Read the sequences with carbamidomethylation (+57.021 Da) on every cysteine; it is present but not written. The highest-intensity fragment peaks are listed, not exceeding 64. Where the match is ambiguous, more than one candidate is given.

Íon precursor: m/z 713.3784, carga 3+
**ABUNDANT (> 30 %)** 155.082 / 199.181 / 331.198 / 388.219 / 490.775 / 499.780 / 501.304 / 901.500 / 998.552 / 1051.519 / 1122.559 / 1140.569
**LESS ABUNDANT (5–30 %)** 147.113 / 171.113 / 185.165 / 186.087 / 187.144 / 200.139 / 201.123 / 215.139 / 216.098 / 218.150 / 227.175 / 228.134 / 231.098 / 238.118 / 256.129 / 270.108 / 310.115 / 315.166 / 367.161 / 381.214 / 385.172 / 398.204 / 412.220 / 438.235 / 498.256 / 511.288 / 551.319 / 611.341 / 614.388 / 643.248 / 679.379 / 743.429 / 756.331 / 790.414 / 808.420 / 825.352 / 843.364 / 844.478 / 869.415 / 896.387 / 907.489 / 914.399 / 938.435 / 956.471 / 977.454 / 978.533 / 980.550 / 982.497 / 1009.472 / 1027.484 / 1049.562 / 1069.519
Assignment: IIGFEHGDLSAPGTEIIGPSK, 99%
Chemical formula: C96H152N24O31
Precursor mass error: +3.7 ppm
Explained intensity: 66%
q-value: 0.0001
Measured neutral mass: 2137.113 Da
Explained peaks: 147.11 y1, 331.20 y3, 388.22 y4, 501.30 y5, 614.39 y6, 743.43 y7, 844.48 y8, 901.50 y9, 998.55 y10, 499.78 y10²⁺, 956.47 y19²⁺, 227.18 b2, 869.42 b8, 982.50 b9, 1140.57 b11, 980.55 y10-H2O, 490.78 y10-H2O²⁺, 1051.52 b10-H2O, 1122.56 b11-H2O, 199.18 a2, 155.08 int. PG, 171.11 int. IG, 201.12 int. LS, 231.10 int. TE, 238.12 int. SAP-H2O, 256.13 int. SAP, 310.12 int. HGD, 385.17 int. PGTE, 498.26 int. PGTEI, 611.34 int. PGTEII

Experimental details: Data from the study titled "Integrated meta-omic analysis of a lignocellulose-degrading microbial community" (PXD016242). Sample conditions: organism: SEM1b microbial consortium (Ruminiclostridium thermocellum, Coprothermobacter proteolyticus, Methanothermobacter thermautotrophicus and others); material: cells from culture; medium: spruce cellulose medium; time: 23 h. The peptides come from proteins digested with trypsin. Fragmentation was carried out by HCD, with Q Exactive as the instrument.